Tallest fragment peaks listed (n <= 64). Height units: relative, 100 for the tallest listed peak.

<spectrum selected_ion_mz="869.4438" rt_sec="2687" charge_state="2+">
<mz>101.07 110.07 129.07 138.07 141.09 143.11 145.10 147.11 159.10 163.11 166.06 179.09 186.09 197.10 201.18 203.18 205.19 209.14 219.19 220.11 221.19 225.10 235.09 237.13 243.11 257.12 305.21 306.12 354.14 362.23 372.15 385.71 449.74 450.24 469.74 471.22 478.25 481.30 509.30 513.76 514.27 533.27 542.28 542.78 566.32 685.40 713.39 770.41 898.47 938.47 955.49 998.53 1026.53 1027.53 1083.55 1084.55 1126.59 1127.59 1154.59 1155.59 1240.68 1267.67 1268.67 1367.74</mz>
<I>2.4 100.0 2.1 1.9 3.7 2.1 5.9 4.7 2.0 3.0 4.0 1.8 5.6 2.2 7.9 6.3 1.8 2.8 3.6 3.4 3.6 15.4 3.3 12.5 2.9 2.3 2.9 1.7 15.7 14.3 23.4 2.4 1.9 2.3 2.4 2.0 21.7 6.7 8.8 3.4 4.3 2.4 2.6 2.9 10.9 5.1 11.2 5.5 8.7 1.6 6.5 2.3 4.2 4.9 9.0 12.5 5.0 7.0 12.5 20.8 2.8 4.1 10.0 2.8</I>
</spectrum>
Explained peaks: Imm-Q (101.07) | Imm-H (110.07) | internal-GA (129.07) | internal-GQ (186.09) | internal-HS-28 (197.10) | internal-VH-28 (209.14) | internal-HS (225.10) | y2 (235.09) | internal-VH (237.13) | internal-GQG (243.11) | internal-QGA (257.12) | y3-18 (354.14) | b1 (362.23) | y3 (372.15) | y4 (471.22) | a2 (481.30) | b2 (509.30) | b3 (566.32) | a4 (685.40) | b4 (713.39) | b5 (770.41) | b6 (898.47) | b7-17 (938.47) | b7 (955.49) | a8 (998.53) | b8 (1026.53) | b8 iso1 (1027.53) | b9 (1083.55) | a10 (1126.59) | b10 (1154.59) | b11 (1267.67)
Interpretation: [iTRAQ8plex]-GFGFGQGAGALVHSE
Estimated probability: 0.99
PTMs: an iTRAQ 8-plex tag on the N-terminus; Error: -3.4 ppm; Intensity explained: 66%; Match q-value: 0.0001; From protein: Cysteine and glycine-rich protein 1 (CSRP1, A0A452FF32); Location: 179-193; Organism: Capra hircus; Measured neutral mass: 1736.873 Da; Stretches of unproven order: S14-E15

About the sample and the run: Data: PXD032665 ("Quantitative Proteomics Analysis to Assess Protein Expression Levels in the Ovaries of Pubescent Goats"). Sample organism: Capra hircus. Experimental condition: strain: Anhui white goat; material: ovary; itraq mix: prepubertal and pubertal ovaries. Proteolysis: trypsin. MS/MS acquired on Q Exactive HF.